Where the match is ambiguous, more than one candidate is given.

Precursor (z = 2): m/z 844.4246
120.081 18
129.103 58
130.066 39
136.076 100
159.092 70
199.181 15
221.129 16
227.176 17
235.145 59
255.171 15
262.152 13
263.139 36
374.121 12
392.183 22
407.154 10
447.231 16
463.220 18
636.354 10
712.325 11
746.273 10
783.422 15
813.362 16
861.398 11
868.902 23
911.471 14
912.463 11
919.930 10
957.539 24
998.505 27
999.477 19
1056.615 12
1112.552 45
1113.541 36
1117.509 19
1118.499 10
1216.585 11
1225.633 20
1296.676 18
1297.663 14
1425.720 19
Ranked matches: {"YVEALNSQFNFLSR": "99%"}
Modified residues: none
Elemental formula: C77H114N20O23
Precursor mass error: -1.1 ppm
Intensity explained: 48%
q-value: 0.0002
From protein: Uncharacterized protein (PF3D7_0108300, Q8I259)
Residues: 2167-2180
Species: Plasmodium falciparum
Observed mass: 1686.835 Da
Stretches of unproven order: Y1-V2, N10-L12, S13-R14
Ion assignments: [(136.08, "imm(Y)"), (235.15, "a2"), (1112.55, "y9"), (263.14, "b2"), (998.51, "y8"), (392.18, "b3"), (1225.63, "y10"), (1425.72, "y12"), (1296.68, "y11"), (120.08, "imm(F)"), (463.22, "b4"), (447.23, "y7-H2O²⁺"), (783.42, "y6"), (911.47, "y7"), (262.15, "y2"), (636.35, "y5")]

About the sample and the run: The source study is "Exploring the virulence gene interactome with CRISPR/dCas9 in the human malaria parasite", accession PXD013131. The sample is from Plasmodium falciparum 3D7. Formaldehyde cross-linked ring-stage parasites, nuclear chromatin sonicated, anti-HA immunoprecipitation of dCas9-3HA, on-bead trypsin/LysC digestion, C18 StageTip desalting; nanoLC-MS/MS data-dependent label-free on Q Exactive HF-X. Recorded for this sample: strain: 3D7. The protein sample was treated with trypsin for digestion. Fragment spectra were generated by HCD and measured on Q Exactive HF-X.